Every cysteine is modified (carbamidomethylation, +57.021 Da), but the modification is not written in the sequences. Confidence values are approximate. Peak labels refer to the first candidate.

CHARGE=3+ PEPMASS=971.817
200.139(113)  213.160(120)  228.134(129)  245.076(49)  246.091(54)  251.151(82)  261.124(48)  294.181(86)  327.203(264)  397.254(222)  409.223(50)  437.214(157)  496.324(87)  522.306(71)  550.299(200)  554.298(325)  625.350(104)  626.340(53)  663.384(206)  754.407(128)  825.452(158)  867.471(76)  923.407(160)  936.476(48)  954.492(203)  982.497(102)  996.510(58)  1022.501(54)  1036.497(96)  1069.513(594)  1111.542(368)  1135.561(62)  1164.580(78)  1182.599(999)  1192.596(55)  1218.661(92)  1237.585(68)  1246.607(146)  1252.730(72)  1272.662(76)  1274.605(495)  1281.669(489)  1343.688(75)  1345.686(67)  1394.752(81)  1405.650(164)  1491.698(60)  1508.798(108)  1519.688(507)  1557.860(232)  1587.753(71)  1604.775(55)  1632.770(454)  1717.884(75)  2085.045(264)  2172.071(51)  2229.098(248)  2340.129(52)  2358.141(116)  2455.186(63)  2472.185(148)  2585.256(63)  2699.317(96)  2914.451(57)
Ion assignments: y3 +HLK = 397.254, y4 +V = 496.324, y6 +EE = 754.407, y7 +A = 825.452, y8 +E = 954.492, y9 +D = 1069.513, y10 +L = 1182.599, y11 +V = 1281.669, y12 +L = 1394.752, y13 +N = 1508.798, b4 = 437.214, b5 +I = 550.299, b6 +I = 663.384, b8 +GF = 867.471, b9 +D = 982.497, b10 +E = 1111.542, b11 +Y = 1274.605, b12 +M = 1405.650, b13 +N = 1519.688, b14 +L = 1632.770, y8-H2O = 936.476, y10-H2O = 1164.580, b18-NH3++ = 1036.497, a5 = 522.306, a11 = 1246.607, a13 = 1491.698, a14 = 1604.775, internal NL-CO = 200.139, internal LV = 213.160, internal NL = 228.134, internal DE = 245.076, internal MN = 246.091, internal HI = 251.151, internal NLV = 327.203
Ranked matches:
1. IEGHIIGFDEYMNLVLDEAEEVHLK - confident
Modified residues: none
Calculated monoisotopic mass: 2912.4266 Da
Backbone bonds with an ion: 17 of 24

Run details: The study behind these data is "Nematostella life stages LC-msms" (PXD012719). Taxon: Nematostella vectensis. Proteins were digested with trypsin. For these measurements the instrument was Q Exactive. Multiply charged fragments may be listed at their singly charged m/z, since the data were charge-deconvoluted.